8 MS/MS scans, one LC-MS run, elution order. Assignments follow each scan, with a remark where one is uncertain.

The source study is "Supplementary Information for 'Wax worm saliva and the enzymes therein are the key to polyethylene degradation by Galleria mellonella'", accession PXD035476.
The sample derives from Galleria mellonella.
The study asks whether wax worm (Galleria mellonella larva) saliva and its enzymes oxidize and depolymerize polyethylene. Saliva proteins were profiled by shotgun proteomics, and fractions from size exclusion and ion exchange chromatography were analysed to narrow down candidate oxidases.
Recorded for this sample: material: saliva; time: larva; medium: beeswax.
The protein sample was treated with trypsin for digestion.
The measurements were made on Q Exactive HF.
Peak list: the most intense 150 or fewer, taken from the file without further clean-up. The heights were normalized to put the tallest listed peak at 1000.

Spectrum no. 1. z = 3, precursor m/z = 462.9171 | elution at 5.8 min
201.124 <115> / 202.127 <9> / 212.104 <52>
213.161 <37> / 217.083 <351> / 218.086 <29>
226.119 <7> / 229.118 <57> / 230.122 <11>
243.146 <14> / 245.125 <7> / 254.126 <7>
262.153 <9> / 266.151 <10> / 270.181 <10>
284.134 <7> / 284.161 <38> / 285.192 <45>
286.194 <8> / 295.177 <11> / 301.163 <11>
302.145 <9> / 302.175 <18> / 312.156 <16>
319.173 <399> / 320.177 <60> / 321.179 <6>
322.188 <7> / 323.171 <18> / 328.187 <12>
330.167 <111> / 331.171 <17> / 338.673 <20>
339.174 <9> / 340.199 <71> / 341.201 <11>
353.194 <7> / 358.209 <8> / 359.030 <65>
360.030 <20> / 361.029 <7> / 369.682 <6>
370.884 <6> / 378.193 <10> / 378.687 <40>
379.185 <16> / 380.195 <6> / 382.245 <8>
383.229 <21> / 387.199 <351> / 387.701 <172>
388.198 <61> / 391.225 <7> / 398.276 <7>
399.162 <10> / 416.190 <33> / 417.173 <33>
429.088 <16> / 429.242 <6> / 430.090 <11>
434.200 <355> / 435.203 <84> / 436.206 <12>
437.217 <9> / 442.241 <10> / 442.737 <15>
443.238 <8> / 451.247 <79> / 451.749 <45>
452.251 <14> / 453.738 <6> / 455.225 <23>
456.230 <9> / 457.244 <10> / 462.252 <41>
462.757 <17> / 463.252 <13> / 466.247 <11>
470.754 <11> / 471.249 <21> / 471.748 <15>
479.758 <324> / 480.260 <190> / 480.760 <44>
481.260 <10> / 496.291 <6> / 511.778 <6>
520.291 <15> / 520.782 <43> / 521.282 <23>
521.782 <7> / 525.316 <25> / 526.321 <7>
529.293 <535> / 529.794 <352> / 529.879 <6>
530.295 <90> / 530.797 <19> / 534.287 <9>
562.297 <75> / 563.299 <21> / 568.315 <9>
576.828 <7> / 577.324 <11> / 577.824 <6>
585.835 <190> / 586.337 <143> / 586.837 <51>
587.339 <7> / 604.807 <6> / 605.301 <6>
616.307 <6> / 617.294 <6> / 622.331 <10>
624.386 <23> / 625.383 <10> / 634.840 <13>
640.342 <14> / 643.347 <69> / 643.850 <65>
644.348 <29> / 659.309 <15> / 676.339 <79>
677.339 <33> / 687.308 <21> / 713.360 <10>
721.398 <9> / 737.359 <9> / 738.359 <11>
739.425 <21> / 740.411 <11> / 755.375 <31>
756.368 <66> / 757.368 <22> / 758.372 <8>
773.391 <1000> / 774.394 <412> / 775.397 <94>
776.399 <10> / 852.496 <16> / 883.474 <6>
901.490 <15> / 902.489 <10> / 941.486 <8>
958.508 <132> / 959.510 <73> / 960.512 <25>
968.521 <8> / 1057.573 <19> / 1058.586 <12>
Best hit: TDIVGKPNKN[Deamidated]GSR, probability 0.99
Annotated peaks:
262.153 → y2
319.173 → y3
434.200 → y4
562.297 → y5
676.339 → y6
338.673 → y6^2+
773.391 → y7
387.199 → y7^2+
901.490 → y8
451.247 → y8^2+
958.508 → y9
479.758 → y9^2+
1057.573 → y10
529.293 → y10^2+
585.835 → y11^2+
643.347 → y12^2+
217.083 → b2
330.167 → b3
245.125 → y2-NH3
301.163 → y3-H2O
302.145 → y3-NH3
416.190 → y4-H2O
417.173 → y4-NH3
659.309 → y6-NH3
755.375 → y7-H2O
756.368 → y7-NH3
378.193 → y7-H2O^2+
378.687 → y7-NH3^2+
883.474 → y8-H2O
442.241 → y8-H2O^2+
442.737 → y8-NH3^2+
941.486 → y9-NH3
470.754 → y9-H2O^2+
471.249 → y9-NH3^2+
520.291 → y10-H2O^2+
520.782 → y10-NH3^2+
576.828 → y11-H2O^2+
577.324 → y11-NH3^2+
634.840 → y12-NH3^2+
312.156 → b3-H2O
302.175 → a3
457.244 → prec-NH3^3+
201.124 → internal DI-CO
212.104 → internal PN
213.161 → internal IV
229.118 → internal DI
243.146 → internal NK
270.181 → internal IVG
285.192 → internal VGK
328.187 → internal DIV
340.199 → internal KPN
382.245 → internal VGKP
398.276 → internal IVGK
455.225 → internal PNKN[Deamidated]
202.127 → internal DI-CO iso1
218.086 → b2 iso1
230.122 → internal DI iso1
286.194 → internal VGK iso1
320.177 → y3 iso1
321.179 → y3 iso2
331.171 → b3 iso1
339.174 → y6^2+ iso1
341.201 → internal KPN iso1
387.701 → y7^2+ iso1
435.203 → y4 iso1
436.206 → y4 iso2
443.238 → y8-NH3^2+ iso1
451.749 → y8^2+ iso1
452.251 → y8^2+ iso2
456.230 → internal PNKN[Deamidated] iso1
471.748 → y9-NH3^2+ iso1
480.260 → y9^2+ iso1
480.760 → y9^2+ iso2
481.260 → y9^2+ iso3
521.282 → y10-NH3^2+ iso1
521.782 → y10-NH3^2+ iso2
529.794 → y10^2+ iso1
530.295 → y10^2+ iso2
530.797 → y10^2+ iso3
563.299 → y5 iso1
577.824 → y11-NH3^2+ iso1
586.337 → y11^2+ iso1
586.837 → y11^2+ iso2
587.339 → y11^2+ iso3
643.850 → y12^2+ iso1
644.348 → y12^2+ iso2
677.339 → y6 iso1
757.368 → y7-NH3 iso1
758.372 → y7-NH3 iso2
774.394 → y7 iso1
775.397 → y7 iso2
776.399 → y7 iso3
902.489 → y8 iso1
959.510 → y9 iso1
960.512 → y9 iso2

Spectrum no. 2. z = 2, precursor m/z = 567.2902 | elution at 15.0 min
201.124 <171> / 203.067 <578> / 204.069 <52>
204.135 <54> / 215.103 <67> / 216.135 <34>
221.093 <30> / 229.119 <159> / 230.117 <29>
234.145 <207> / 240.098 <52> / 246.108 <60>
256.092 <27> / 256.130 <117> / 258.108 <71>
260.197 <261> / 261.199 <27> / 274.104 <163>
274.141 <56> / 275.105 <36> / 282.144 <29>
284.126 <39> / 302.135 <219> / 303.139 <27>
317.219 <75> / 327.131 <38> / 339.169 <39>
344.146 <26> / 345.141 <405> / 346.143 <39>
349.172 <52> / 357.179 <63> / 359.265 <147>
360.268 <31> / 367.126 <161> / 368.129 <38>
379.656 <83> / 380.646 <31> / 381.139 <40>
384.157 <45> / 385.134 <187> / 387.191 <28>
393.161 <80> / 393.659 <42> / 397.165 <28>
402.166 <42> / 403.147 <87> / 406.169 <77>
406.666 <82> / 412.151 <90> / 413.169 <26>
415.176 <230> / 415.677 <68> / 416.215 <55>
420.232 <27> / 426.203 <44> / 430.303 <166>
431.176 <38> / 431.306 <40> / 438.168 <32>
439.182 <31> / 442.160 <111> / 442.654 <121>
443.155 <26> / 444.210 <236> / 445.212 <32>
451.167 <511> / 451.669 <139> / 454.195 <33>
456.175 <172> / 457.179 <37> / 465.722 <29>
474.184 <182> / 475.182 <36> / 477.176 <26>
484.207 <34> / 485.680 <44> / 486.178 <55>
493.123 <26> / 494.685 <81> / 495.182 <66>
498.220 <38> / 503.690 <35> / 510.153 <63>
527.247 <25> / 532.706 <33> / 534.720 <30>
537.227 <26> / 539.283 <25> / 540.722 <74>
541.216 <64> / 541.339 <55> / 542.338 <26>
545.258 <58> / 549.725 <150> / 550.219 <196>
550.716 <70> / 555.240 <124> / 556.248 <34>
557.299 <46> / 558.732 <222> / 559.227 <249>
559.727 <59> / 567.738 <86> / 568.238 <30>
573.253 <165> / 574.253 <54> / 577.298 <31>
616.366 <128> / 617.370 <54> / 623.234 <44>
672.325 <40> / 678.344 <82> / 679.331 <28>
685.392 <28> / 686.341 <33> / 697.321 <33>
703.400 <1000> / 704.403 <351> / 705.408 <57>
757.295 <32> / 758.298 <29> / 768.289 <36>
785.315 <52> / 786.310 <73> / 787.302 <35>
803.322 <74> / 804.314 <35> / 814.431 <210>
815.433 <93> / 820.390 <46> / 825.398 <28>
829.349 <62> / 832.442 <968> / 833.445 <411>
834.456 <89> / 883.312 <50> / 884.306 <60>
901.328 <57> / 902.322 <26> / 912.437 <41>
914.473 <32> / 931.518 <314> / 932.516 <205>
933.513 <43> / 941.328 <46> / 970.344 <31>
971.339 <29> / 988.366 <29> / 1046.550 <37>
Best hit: SDVESE[Carbamidomethyl]AVIK, probability 0.90
Annotated peaks:
260.197 → y2
359.265 → y3
430.303 → y4
616.366 → y5
703.400 → y6
832.442 → y7
931.518 → y8
203.067 → b2
302.135 → b3
431.176 → b4
685.392 → y6-H2O
814.431 → y7-H2O
284.126 → b3-H2O
413.169 → b4-H2O
757.295 → b7-H2O
274.141 → a3
327.131 → internal SE[Carbamidomethyl]A-H2O
339.169 → internal E[Carbamidomethyl]AV-H2O
344.146 → internal DVE
345.141 → internal SE[Carbamidomethyl]A
357.179 → internal E[Carbamidomethyl]AV
385.134 → internal ESE[Carbamidomethyl]-H2O
403.147 → internal ESE[Carbamidomethyl]
444.210 → internal SE[Carbamidomethyl]AV
474.184 → internal ESE[Carbamidomethyl]A
204.069 → b2 iso1
261.199 → y2 iso1
303.139 → b3 iso1
346.143 → internal SE[Carbamidomethyl]A iso1
360.268 → y3 iso1
431.306 → y4 iso1
445.212 → internal SE[Carbamidomethyl]AV iso1
617.370 → y5 iso1
704.403 → y6 iso1
705.408 → y6 iso2
758.298 → b7-H2O iso1
815.433 → y7-H2O iso1
833.445 → y7 iso1
834.456 → y7 iso2
932.516 → y8 iso1
933.513 → y8 iso2

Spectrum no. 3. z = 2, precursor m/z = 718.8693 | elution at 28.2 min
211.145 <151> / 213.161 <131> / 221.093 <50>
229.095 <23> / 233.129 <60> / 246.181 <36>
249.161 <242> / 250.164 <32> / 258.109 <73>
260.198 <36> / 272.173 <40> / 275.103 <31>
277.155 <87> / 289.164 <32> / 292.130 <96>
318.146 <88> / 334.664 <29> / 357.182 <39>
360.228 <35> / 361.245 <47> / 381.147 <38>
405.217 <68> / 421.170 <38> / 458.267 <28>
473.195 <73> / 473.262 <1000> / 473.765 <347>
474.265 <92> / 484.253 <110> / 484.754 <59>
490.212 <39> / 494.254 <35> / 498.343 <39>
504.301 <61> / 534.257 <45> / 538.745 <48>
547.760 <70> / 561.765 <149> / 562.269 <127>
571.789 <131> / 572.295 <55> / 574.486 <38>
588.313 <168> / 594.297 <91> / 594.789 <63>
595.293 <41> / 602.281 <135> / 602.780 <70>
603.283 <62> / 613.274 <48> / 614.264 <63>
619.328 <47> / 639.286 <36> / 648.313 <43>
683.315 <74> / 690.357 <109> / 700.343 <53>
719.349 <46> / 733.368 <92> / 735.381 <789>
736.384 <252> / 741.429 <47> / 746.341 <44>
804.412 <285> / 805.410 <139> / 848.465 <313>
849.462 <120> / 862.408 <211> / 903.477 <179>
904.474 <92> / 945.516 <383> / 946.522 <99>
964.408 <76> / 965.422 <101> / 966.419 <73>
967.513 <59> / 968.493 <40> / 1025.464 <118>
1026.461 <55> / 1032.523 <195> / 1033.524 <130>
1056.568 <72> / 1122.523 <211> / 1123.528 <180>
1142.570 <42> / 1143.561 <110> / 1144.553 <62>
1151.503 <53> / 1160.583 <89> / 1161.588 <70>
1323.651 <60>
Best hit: IYQEVANDE[Methyl]TLK, probability 0.90
Annotated peaks:
260.198 → y2
361.245 → y3
504.301 → y4
619.328 → y5
733.368 → y6
804.412 → y7
903.477 → y8
1032.523 → y9
1160.583 → y10
1323.651 → y11
277.155 → b2
405.217 → b3
534.257 → b4
1142.570 → y10-H2O
1143.561 → y10-NH3
571.789 → y10-H2O^2+
249.161 → a2
421.170 → internal YQE
250.164 → a2 iso1
572.295 → y10-H2O^2+ iso1
805.410 → y7 iso1
904.474 → y8 iso1
1033.524 → y9 iso1
1161.588 → y10 iso1

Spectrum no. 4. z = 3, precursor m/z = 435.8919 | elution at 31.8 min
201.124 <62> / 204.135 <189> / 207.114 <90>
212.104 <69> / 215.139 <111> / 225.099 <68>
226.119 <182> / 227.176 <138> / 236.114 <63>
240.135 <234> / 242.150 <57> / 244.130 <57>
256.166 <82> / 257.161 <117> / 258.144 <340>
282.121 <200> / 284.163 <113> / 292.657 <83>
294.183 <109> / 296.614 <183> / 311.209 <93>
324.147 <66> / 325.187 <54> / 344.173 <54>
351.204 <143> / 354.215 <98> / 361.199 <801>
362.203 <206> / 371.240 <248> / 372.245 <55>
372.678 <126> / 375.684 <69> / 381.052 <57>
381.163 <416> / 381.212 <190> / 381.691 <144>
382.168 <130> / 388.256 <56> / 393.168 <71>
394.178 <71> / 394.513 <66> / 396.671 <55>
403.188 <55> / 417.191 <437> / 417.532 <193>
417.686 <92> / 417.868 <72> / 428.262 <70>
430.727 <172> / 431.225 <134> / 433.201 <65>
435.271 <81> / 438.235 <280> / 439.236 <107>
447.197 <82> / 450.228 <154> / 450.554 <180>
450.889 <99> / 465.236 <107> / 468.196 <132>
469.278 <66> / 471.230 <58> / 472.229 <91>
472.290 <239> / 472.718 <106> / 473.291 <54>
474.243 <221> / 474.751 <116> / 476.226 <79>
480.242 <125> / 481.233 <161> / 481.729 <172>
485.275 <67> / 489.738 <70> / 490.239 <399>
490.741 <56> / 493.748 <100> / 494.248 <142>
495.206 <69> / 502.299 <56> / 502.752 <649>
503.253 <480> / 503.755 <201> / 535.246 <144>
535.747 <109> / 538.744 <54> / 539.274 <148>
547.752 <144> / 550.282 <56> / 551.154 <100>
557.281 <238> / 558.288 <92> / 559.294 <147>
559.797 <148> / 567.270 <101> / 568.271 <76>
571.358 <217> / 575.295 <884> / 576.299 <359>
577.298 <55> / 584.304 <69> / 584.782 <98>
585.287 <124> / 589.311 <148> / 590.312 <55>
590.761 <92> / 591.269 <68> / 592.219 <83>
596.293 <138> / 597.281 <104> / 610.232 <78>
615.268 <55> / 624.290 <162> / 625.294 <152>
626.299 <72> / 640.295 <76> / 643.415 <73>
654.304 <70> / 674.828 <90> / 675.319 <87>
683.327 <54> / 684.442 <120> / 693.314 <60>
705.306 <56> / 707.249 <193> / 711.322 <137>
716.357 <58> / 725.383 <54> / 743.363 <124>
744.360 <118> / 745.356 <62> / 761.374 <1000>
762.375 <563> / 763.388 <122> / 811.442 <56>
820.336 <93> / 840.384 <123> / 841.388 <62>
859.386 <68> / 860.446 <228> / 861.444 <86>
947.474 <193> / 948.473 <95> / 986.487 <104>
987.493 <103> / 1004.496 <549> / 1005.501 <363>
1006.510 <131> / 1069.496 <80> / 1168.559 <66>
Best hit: STLGSVWHSFK[Carbamidomethyl], probability 0.65; or STLGSVWH[Carbamidomethyl]SFK, probability 0.10
The doubt is over which residue is modified.
Annotated peaks (best match):
204.135 → y1
351.204 → y2
438.235 → y3
575.295 → y4
761.374 → y5
860.446 → y6
430.727 → y6^2+
947.474 → y7
474.243 → y7^2+
1004.496 → y8
502.752 → y8^2+
559.294 → y9^2+
557.281 → y4-H2O
743.363 → y5-H2O
372.678 → y5-NH3^2+
465.236 → y7-H2O^2+
986.487 → y8-H2O
493.748 → y8-H2O^2+
550.282 → y9-H2O^2+
284.163 → b3-H2O
226.119 → internal GSV-H2O
240.135 → internal LGS-H2O
244.130 → internal GSV
258.144 → internal LGS
431.225 → y6^2+ iso1
439.236 → y3 iso1
503.253 → y8^2+ iso1
503.755 → y8^2+ iso2
558.288 → y4-H2O iso1
559.797 → y9^2+ iso1
576.299 → y4 iso1
577.298 → y4 iso2
744.360 → y5-H2O iso1
762.375 → y5 iso1
861.444 → y6 iso1
948.473 → y7 iso1
987.493 → y8-H2O iso1
1005.501 → y8 iso1
1006.510 → y8 iso2

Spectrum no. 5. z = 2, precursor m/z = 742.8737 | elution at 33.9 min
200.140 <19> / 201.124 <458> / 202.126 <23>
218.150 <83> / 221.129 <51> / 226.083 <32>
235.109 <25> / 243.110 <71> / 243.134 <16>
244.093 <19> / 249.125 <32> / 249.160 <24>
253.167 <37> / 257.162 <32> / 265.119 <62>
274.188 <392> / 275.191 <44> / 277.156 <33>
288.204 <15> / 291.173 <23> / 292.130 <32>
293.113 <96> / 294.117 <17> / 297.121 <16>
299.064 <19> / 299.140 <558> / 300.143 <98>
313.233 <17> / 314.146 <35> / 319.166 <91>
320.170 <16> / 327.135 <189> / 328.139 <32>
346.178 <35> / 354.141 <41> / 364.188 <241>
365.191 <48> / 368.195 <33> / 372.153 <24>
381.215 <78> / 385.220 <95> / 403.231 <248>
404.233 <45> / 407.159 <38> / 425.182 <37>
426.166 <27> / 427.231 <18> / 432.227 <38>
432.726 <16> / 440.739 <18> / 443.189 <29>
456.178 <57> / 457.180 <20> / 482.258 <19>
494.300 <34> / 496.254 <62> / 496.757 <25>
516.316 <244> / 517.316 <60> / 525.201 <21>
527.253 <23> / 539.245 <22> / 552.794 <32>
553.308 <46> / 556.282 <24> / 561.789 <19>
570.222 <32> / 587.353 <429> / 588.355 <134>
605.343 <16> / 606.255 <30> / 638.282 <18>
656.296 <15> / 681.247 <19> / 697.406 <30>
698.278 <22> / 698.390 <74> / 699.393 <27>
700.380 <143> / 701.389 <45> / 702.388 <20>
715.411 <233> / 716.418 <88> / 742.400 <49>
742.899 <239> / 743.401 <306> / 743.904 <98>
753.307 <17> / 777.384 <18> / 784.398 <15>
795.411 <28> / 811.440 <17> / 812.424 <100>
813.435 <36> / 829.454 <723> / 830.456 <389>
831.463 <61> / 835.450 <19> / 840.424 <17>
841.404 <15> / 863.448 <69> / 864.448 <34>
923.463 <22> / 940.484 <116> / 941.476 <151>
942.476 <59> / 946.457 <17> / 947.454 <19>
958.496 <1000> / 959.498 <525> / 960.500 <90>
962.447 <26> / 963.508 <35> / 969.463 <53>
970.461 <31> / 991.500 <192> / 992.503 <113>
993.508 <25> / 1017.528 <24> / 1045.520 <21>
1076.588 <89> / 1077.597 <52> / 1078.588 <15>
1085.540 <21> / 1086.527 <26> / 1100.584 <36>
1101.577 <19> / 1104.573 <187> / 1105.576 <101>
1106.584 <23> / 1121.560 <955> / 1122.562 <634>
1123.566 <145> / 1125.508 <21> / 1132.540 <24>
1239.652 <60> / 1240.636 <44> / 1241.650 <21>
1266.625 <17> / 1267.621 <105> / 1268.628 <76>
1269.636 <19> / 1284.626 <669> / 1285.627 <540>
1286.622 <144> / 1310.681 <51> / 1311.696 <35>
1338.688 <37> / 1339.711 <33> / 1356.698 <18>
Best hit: SIYYENQALEVR, probability 0.99
Annotated peaks:
274.188 → y2
403.231 → y3
516.316 → y4
587.353 → y5
715.411 → y6
829.454 → y7
958.496 → y8
1121.560 → y9
1284.626 → y10
201.124 → b2
364.188 → b3
527.253 → b4
656.296 → b5
257.162 → y2-NH3
385.220 → y3-H2O
697.406 → y6-H2O
698.390 → y6-NH3
811.440 → y7-H2O
812.424 → y7-NH3
940.484 → y8-H2O
941.476 → y8-NH3
1266.625 → y10-H2O
346.178 → b3-H2O
638.282 → b5-H2O
753.307 → b6-NH3
226.083 → internal EN-H2O
243.110 → internal NQ
243.134 → internal LE
244.093 → internal EN
249.160 → internal IY-CO
265.119 → internal YE-CO
277.156 → internal IY
293.113 → internal YE
299.140 → internal YY-CO
314.146 → internal NQA
327.135 → internal YY
354.141 → internal ENQ-H2O
372.153 → internal ENQ
407.159 → internal YEN
427.231 → internal NQAL
443.189 → internal ENQA
456.178 → internal YYE
570.222 → internal YYEN
202.126 → b2 iso1
275.191 → y2 iso1
294.117 → internal YE iso1
300.143 → internal YY-CO iso1
328.139 → internal YY iso1
365.191 → b3 iso1
404.233 → y3 iso1
457.180 → internal YYE iso1
517.316 → y4 iso1
588.355 → y5 iso1
699.393 → y6-NH3 iso1
716.418 → y6 iso1
830.456 → y7 iso1
831.463 → y7 iso2
942.476 → y8-NH3 iso1
959.498 → y8 iso1
960.500 → y8 iso2
1122.562 → y9 iso1
1123.566 → y9 iso2
1285.627 → y10 iso1
1286.622 → y10 iso2

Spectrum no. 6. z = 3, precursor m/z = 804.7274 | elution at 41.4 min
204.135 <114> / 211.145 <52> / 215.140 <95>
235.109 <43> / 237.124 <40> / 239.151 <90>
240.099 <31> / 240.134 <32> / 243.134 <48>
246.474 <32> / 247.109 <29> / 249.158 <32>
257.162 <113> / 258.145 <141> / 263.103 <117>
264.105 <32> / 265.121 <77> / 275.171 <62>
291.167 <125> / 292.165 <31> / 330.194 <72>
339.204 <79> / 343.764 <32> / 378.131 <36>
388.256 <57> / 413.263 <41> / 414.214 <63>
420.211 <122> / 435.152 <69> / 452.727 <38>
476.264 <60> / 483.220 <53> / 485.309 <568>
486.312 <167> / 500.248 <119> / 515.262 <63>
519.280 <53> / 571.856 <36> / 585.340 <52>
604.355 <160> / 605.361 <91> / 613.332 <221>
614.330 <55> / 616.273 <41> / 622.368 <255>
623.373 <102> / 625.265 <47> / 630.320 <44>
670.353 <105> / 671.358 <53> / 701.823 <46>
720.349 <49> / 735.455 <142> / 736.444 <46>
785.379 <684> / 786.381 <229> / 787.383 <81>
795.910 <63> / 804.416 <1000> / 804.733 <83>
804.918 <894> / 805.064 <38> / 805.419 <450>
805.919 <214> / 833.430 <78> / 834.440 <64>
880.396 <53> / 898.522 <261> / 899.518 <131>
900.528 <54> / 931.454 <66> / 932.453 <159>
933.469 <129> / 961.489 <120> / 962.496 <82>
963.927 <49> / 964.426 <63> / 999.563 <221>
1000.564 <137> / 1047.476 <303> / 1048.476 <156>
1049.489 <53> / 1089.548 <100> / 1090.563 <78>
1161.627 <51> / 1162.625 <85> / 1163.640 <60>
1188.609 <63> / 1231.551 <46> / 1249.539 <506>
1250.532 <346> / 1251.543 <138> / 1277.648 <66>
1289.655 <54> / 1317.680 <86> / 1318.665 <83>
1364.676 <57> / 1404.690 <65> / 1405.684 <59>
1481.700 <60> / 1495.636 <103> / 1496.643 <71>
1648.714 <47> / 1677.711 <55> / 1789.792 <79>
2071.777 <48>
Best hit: VRDEIGDFDSDYTYIHPIQK with an M+1 precursor, probability 0.99
Annotated peaks:
275.171 → y2
388.256 → y3
485.309 → y4
622.368 → y5
735.455 → y6
898.522 → y7
999.563 → y8
1162.625 → y9
1277.648 → y10
1364.676 → y11
500.248 → b4
613.332 → b5
670.353 → b6
785.379 → b7
932.453 → b8
1047.476 → b9
1249.539 → b11
625.265 → b11^2+
1789.792 → b15
963.927 → b16^2+
257.162 → y2-H2O
258.145 → y2-NH3
630.320 → y10-H2O^2+
239.151 → b2-NH3
483.220 → b4-NH3
1495.636 → b13-H2O
585.340 → a5
211.145 → internal PI
215.140 → internal EI-CO
235.109 → internal DF-CO
237.124 → internal YT-CO
243.134 → internal EI
247.109 → internal YT-H2O
263.103 → internal DF
265.121 → internal YT
339.204 → internal PIQ
378.131 → internal DFD
414.214 → internal YIH
435.152 → internal GDFD
476.264 → internal HPIQ
515.262 → internal TYIH
264.105 → internal DF iso1
486.312 → y4 iso1
614.330 → b5 iso1
623.373 → y5 iso1
671.358 → b6 iso1
786.381 → b7 iso1
787.383 → b7 iso2
899.518 → y7 iso1
900.528 → y7 iso2
964.426 → b16^2+ iso1
1000.564 → y8 iso1
1048.476 → b9 iso1
1049.489 → b9 iso2
1250.532 → b11 iso1
1251.543 → b11 iso2
1496.643 → b13-H2O iso1

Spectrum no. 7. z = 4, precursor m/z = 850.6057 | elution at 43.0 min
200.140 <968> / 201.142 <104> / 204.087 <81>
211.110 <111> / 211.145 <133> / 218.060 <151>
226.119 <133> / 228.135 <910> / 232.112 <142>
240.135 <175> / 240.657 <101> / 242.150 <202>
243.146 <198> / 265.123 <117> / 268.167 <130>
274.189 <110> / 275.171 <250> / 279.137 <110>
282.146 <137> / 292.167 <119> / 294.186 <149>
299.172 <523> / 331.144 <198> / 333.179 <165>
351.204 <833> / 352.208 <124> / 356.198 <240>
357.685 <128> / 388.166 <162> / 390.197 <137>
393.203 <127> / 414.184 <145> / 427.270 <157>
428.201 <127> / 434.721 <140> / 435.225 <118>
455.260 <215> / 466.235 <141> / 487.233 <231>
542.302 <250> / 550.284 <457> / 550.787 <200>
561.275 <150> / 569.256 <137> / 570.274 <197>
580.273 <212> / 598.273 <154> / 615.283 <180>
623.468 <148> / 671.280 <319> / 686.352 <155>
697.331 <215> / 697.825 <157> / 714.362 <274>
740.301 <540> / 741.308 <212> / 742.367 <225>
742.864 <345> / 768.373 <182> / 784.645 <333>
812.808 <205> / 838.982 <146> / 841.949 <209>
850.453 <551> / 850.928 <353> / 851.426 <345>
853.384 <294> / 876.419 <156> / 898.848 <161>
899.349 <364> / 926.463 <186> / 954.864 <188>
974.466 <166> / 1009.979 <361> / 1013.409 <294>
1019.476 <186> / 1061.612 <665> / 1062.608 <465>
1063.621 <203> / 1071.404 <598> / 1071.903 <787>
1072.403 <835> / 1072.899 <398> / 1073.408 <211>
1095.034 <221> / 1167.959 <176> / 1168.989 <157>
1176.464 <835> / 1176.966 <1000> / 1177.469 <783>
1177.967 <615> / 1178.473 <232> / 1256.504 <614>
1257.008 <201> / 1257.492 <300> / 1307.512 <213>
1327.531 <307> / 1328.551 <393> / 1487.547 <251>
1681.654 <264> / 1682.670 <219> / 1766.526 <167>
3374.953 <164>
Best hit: NLAGVC[Carbamidomethyl]VATC[Carbamidomethyl]PIGC[Carbamidomethyl]QN[Deamidated]GHC[Carbamidomethyl]AGGEC[Carbamidomethyl]IC[Carbamidomethyl]NDGFK with an M+2 precursor, probability 0.90
Annotated peaks:
294.186 → y2
351.204 → y3
466.235 → y4
580.273 → y5
740.301 → y6
853.384 → y7
1013.409 → y8
1256.504 → y11
1327.531 → y12
1487.547 → y13
812.808 → y14^2+
1681.654 → y15
898.848 → y16^2+
1071.404 → y19^2+
1176.464 → y21^2+
784.645 → y21^3+
228.135 → b2
299.172 → b3
356.198 → b4
455.260 → b5
615.283 → b6
714.362 → b7
1167.959 → y21-NH3^2+
211.110 → b2-NH3
282.146 → b3-NH3
598.273 → b6-NH3
697.331 → b7-NH3
768.373 → b8-NH3
200.140 → a2
427.270 → a5
211.145 → internal PI
218.060 → internal GC[Carbamidomethyl]
242.150 → internal LAG
268.167 → internal PIG
331.144 → internal C[Carbamidomethyl]VA
388.166 → internal IC[Carbamidomethyl]N
671.280 → internal PIGC[Carbamidomethyl]QN[Deamidated]
201.142 → a2 iso1
352.208 → y3 iso1
741.308 → y6 iso1
899.349 → y16^2+ iso1
1071.903 → y19^2+ iso1
1072.403 → y19^2+ iso2
1072.899 → y19^2+ iso3
1176.966 → y21^2+ iso1
1177.469 → y21^2+ iso2
1177.967 → y21^2+ iso3
1682.670 → y15 iso1

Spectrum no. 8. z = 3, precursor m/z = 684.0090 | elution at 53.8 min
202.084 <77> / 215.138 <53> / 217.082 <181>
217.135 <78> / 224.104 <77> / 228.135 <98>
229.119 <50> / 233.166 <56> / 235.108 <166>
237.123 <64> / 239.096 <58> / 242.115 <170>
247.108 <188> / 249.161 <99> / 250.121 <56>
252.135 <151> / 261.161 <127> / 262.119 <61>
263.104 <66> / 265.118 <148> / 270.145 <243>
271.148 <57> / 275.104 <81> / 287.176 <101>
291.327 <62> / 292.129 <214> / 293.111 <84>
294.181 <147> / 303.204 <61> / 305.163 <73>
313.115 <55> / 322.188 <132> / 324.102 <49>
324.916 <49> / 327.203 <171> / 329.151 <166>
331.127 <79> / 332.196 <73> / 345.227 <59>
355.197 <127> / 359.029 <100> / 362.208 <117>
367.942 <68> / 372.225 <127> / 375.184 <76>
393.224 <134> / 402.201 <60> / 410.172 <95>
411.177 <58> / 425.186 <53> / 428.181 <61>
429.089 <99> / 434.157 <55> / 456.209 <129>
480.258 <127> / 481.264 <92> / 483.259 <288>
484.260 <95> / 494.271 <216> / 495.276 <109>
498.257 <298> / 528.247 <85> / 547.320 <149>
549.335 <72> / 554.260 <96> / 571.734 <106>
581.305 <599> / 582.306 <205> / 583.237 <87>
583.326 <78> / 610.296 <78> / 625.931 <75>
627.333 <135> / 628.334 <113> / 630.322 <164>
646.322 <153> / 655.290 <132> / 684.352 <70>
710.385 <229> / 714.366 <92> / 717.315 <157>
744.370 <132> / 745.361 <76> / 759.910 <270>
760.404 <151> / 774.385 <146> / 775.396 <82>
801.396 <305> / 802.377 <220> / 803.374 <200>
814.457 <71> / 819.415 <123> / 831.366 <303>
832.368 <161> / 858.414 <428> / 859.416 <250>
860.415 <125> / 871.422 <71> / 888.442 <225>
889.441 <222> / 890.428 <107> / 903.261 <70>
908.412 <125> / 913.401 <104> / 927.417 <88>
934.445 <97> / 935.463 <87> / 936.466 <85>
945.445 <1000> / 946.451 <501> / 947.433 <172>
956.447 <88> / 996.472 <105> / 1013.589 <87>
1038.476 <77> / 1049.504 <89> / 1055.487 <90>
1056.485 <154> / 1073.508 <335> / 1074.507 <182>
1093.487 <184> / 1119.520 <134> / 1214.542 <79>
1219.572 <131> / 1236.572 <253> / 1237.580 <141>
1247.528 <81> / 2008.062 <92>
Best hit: ALFPSGLQYQSGGYSTAFR, probability 0.75
Annotated peaks:
322.188 → y2
393.224 → y3
494.271 → y4
581.305 → y5
744.370 → y6
801.396 → y7
858.414 → y8
945.445 → y9
1073.508 → y10
1236.572 → y11
332.196 → b3
814.457 → b8
305.163 → y2-NH3
927.417 → y9-H2O
1055.487 → y10-H2O
1056.485 → y10-NH3
528.247 → y10-H2O^2+
802.377 → y15-H2O^2+
202.084 → internal SGG
224.104 → internal PSG-H2O
242.115 → internal PSG
355.197 → internal PSGL
483.259 → internal PSGLQ
646.322 → internal PSGLQY
484.260 → internal PSGLQ iso1
495.276 → y4 iso1
582.306 → y5 iso1
859.416 → y8 iso1
860.415 → y8 iso2
946.451 → y9 iso1
1074.507 → y10 iso1
1237.580 → y11 iso1